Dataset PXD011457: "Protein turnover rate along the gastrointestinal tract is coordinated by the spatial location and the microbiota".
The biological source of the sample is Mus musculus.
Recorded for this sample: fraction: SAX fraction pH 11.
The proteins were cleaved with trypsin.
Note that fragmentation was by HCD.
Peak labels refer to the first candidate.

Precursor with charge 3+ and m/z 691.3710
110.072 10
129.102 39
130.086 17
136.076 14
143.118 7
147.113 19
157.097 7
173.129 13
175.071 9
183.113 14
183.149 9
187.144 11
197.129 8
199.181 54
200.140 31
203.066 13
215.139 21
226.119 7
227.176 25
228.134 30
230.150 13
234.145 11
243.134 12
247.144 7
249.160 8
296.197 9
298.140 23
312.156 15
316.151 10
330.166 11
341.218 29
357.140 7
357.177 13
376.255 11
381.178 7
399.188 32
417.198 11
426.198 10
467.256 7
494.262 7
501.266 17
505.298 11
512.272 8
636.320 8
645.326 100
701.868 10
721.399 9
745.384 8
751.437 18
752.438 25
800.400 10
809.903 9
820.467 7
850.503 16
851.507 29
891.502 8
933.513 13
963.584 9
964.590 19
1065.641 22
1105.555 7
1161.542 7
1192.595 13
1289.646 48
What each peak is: 129.102 y1-H2O | 130.086 y1-NH3 | 147.113 y1 | 199.181 a2 | 227.176 b2 | 234.145 y2 | 312.156 internal-LES-H2O | 330.166 internal-LES | 341.218 b3 | 357.140 internal-PSGD | 357.177 internal-NLE | 467.256 y9^2 | 636.320 y13-H2O^2 | 645.326 y13^2 | 701.868 y14^2 | 745.384 y15^2 | 809.903 y16^2 | 933.513 y9 | 1105.555 y11 | 1192.595 y12 | 1289.646 y13
Possible identities:
1. LLNLESLPSGDQSRLSGASK (very strong, 99%)
Chemical formula: C87H150N26O32; Calculated monoisotopic mass: 2071.0909 Da; Error: +0.1 ppm; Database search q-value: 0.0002; From protein: ATP-dependent RNA helicase SUPV3L1, mitochondrial (Supv3l1, Q80YD1); Position in protein: 685-704; Neutral mass: 2071.091 Da